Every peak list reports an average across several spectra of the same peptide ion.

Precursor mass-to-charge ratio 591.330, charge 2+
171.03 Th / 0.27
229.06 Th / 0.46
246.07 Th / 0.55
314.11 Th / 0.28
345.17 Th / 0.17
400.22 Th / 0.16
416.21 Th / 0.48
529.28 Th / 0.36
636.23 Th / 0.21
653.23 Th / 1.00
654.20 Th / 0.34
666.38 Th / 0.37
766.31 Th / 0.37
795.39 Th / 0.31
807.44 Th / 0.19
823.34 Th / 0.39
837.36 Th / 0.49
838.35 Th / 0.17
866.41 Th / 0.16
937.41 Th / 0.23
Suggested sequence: LDGTEHIAVVK
Assignment confidence: 99%
Modified residues: none
Monoisotopic mass: 1180.6452 Da
Matched intensity: 76%
Bonds covered: 7 of 10
Order not shown by the fragments: L1-D2, G3-T4, V10-K11
Matched peaks: [(653.23, "b6"), (246.07, "y2"), (837.36, "b8"), (416.21, "y4"), (229.06, "b2"), (666.38, "y6"), (766.31, "b7"), (529.28, "y5"), (654.20, "b6 13C"), (795.39, "y7"), (636.23, "b6-NH3"), (838.35, "b8 13C"), (345.17, "y3")]

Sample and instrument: The sample derives from Zea mays. Method used for fragmentation: HCD. Fragments were measured at unit resolution, so match them within 0.5 m/z.